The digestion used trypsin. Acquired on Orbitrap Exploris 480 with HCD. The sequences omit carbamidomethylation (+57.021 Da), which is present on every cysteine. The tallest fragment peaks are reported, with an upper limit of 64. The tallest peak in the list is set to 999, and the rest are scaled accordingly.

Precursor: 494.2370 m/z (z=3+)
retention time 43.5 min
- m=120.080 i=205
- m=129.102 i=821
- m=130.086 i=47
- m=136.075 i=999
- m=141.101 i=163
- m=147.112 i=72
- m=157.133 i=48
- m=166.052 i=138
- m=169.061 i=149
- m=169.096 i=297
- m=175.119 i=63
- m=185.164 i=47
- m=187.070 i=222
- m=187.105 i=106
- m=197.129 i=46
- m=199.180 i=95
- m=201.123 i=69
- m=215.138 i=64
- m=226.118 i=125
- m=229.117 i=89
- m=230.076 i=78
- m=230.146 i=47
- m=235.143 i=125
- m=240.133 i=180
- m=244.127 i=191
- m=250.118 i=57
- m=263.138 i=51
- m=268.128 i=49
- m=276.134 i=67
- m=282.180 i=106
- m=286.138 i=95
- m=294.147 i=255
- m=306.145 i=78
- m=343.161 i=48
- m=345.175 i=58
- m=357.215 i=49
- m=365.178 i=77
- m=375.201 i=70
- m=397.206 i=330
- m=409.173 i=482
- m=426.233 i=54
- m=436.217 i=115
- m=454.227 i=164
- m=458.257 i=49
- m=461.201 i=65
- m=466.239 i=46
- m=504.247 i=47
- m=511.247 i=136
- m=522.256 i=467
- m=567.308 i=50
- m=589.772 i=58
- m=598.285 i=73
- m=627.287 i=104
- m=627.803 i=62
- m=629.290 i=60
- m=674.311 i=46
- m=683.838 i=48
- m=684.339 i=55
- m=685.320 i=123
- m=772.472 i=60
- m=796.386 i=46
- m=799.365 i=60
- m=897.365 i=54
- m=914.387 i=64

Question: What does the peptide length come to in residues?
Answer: Length: 13 residues.

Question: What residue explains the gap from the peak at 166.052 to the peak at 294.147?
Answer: They sit 128.095 apart, and that matches lysine (K) (residue mass 128.095).

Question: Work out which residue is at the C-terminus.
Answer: Methionine [M].

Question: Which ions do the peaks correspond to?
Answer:
immonium Y	136.075
internal PA-CO	141.101
y1	166.052
b2-H2O	169.061
internal PA	169.096
b2	187.070
internal VP	197.129
internal LD-CO	201.123
internal LD	229.117
internal DN	230.076
internal DK	244.127
b3-H2O	268.128
y2-H2O	276.134
internal PAL	282.180
b3	286.138
y2	294.147
y5²⁺	343.161
y3-CH4SO	345.175
b4-H2O	365.178
internal PALD	397.206
y3	409.173
a5	426.233
b5-H2O	436.217
b5	454.227
y4-CH4SO	458.257
y4-H2O	504.247
internal PALDN	511.247
y4	522.256
b6	567.308
y10-NH3²⁺	589.772
y10²⁺	598.285
internal PALDNY	674.311
y5	685.320
b8	796.386
y6	799.365
y7-NH3	897.365
y7	914.387

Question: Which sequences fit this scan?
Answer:
* EGVPALDNYLDKM(+15.99) (0.99)

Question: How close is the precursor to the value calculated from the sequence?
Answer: Computed m/z 494.2378, giving -1.6 ppm error.

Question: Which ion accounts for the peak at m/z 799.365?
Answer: m/z: 799.365 | Ion: y6 | Description: the last 6 residues (NYLDKM), charge 1+